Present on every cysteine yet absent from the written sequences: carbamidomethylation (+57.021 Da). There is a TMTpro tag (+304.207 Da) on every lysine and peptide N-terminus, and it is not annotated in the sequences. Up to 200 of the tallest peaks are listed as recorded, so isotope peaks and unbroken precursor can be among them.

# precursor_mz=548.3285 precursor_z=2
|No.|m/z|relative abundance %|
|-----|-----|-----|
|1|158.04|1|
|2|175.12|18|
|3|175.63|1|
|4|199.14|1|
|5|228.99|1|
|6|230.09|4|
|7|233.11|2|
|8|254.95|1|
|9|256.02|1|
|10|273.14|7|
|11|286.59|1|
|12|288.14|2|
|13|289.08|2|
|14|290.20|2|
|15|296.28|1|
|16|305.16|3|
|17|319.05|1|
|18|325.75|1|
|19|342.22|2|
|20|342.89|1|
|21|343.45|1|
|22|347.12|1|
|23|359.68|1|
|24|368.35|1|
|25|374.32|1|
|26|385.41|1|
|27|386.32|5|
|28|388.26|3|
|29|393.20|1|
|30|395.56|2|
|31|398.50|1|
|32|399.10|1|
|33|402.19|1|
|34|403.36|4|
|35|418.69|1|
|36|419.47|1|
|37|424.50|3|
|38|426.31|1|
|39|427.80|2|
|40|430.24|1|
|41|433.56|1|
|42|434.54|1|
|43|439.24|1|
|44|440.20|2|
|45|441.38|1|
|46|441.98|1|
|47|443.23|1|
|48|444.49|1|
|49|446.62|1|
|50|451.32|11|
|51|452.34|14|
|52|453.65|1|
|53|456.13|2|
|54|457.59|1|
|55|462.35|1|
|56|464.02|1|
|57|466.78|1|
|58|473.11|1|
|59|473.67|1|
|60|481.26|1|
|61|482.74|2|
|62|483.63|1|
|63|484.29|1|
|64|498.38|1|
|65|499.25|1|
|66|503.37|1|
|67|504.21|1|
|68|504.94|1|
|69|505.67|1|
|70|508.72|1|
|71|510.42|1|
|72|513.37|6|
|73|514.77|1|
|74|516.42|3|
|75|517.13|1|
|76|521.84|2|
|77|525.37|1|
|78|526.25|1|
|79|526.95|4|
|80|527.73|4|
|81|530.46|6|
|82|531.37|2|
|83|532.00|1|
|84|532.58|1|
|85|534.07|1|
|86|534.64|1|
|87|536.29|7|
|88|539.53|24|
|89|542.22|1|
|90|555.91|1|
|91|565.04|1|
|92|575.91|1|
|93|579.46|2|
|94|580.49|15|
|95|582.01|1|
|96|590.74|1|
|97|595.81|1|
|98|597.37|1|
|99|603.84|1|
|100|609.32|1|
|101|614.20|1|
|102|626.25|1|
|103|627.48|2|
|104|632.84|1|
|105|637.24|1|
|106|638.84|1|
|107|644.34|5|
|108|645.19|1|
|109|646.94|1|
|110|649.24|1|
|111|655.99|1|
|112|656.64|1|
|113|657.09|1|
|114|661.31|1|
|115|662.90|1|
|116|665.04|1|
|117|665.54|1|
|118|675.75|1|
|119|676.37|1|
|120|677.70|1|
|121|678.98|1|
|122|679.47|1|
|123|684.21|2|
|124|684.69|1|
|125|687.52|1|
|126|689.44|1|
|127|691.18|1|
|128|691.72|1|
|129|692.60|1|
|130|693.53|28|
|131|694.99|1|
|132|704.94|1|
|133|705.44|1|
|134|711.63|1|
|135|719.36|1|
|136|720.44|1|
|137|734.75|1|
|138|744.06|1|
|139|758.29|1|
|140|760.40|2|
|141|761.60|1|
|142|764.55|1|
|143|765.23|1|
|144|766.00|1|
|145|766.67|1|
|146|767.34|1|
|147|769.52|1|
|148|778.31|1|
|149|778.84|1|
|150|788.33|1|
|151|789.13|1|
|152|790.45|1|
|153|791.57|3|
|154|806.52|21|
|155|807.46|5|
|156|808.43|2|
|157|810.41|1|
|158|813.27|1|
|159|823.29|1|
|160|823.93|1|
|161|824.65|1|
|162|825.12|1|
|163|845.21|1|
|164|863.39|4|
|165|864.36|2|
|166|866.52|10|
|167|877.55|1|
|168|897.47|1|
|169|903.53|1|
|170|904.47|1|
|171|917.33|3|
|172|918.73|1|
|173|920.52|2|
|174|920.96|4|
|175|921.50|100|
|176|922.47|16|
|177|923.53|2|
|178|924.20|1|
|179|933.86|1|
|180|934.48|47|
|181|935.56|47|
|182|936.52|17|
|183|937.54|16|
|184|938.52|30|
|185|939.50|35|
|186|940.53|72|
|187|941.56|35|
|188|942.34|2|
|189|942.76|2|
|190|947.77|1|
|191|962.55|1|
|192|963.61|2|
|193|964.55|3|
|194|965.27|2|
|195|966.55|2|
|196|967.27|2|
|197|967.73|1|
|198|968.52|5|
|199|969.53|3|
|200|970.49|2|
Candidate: GAFLIDR
Certainty: 0.95
Modifications: only the fixed ones; Theoretical neutral mass: 1094.6409 Da; Explained intensity: 30%; Bond coverage: 4 of 6; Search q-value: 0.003; Order not shown by the fragments: G1-F3
Assignments: y1 at 175.12; y2-NH3 at 273.14; y2 at 290.20; y3 at 403.36; y4 at 516.42; precursor-H2O++ at 539.53; b3 at 580.49; b4 at 693.53; b5 at 806.52; b5 isotope at 807.46; b6 at 921.50; b6 isotope at 922.47

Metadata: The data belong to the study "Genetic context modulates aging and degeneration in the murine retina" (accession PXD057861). The sample analysed here came from Mus musculus. Conditions of this sample: material: retina; mixed conditions: nine mouse strains at 4, 12 and 18 months, both sexes, plus pooled carrier channel. Proteolytic enzyme: trypsin. Instrument and fragmentation method: Orbitrap Eclipse, CID. The fragment scans are low resolution (about ±0.5 m/z).